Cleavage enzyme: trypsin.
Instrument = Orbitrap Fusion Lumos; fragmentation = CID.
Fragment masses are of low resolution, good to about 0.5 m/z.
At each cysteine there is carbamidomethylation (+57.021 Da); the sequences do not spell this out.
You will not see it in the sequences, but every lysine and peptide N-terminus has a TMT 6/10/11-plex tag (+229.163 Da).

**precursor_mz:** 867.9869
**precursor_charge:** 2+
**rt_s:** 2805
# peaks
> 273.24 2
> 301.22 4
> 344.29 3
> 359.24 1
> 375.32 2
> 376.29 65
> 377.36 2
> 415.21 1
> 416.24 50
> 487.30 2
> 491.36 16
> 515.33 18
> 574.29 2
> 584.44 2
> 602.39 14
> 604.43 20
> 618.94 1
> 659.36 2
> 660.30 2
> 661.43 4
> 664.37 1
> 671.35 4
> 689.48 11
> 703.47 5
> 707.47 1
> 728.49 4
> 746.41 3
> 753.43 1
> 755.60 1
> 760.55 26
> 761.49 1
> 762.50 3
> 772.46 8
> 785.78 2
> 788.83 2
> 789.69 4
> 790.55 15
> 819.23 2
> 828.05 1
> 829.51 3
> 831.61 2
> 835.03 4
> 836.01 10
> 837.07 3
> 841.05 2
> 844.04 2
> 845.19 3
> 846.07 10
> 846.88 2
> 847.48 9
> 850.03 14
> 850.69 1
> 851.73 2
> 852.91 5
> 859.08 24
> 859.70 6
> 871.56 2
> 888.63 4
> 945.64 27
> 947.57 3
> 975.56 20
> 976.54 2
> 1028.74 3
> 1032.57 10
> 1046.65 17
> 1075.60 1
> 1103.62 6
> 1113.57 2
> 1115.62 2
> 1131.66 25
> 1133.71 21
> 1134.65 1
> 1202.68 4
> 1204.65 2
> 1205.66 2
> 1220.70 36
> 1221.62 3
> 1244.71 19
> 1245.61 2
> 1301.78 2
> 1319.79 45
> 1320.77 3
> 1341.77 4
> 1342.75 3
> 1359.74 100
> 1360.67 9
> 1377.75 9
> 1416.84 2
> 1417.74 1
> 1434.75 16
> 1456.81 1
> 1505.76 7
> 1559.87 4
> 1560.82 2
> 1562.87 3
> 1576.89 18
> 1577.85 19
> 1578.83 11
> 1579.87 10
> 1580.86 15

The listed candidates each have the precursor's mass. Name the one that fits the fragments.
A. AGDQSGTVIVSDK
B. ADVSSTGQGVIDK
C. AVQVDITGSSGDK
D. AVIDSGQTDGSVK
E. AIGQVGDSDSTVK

B fits best.

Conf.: 0.99
Peak labels:
b12: 1359.74
y1: 376.29
b2: 416.24
y11: 1319.79
y10: 1220.70
y7: 945.64
y5: 760.55
b10: 1131.66
parent-H2O^2: 859.08
y9: 1133.71
b8: 975.56
y3: 604.43
b11: 1244.71
b3: 515.33
y8: 1046.65
y12: 1434.75
y2: 491.36
b6: 790.55
b4: 602.39
b5: 689.48
b9: 1032.57
b12 isotope: 1360.67
b7: 847.48
b6-H2O: 772.46
a10: 1103.62
y4: 703.47
b12-H2O: 1341.77
b1: 301.22
b5-H2O: 671.35
a5: 661.43
y10-H2O: 1202.68
y6: 888.63
a8: 947.57
b7-H2O: 829.51
y10 isotope: 1221.62
y11 isotope: 1320.77
a6: 762.50
y8-H2O: 1028.74
a3: 487.30
y12-H2O: 1416.84
y1 isotope: 377.36
a4: 574.29
y6-NH3: 871.56
b11 isotope: 1245.61
b8 isotope: 976.54
y5 isotope: 761.49
y9 isotope: 1134.65